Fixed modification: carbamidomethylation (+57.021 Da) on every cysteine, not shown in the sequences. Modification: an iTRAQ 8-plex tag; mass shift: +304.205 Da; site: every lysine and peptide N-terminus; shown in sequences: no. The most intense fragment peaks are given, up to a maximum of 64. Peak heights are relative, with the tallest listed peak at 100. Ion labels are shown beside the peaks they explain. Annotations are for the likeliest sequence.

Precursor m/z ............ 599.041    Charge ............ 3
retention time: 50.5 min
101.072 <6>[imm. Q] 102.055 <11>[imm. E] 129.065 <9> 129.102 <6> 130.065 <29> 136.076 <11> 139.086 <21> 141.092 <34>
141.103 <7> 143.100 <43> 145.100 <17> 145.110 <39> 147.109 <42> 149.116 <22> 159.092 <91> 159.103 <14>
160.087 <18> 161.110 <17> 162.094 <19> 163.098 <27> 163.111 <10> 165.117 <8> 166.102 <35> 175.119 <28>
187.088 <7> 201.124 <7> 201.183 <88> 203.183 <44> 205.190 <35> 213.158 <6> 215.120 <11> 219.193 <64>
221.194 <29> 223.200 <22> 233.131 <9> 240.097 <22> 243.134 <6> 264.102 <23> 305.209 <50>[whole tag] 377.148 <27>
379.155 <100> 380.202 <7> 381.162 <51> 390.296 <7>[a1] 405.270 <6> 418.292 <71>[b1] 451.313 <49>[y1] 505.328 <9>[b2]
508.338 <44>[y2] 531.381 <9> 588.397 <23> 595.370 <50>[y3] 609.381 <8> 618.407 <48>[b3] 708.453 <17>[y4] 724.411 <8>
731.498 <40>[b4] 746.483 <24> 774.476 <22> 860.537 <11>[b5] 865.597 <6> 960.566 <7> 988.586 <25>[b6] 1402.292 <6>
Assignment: ISLIEQVISGK
Posterior probability: 0.99
Formula: C67[13C]14H143N19[15N]2O23; Explained intensity: 26%; Bonds covered: 10 of 10; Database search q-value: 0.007; Protein: Cytochrome cM (cytM, B0JQE2); Protein's organism: Microcystis aeruginosa; Observed mass: 1794.101 Da

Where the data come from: The sample was sourced from Microcystis aeruginosa. Cells ground in liquid nitrogen, TCA/acetone precipitation, SDT lysis, FASP trypsin digestion, 8-plex iTRAQ labelling, pooled, SCX fractionation into 15 fractions, C18 nanoLC-MS/MS (60 min) on Q Exactive, positive mode, top-10 HCD. Enzyme: trypsin. MS instrument: Q Exactive HF | fragmentation: HCD.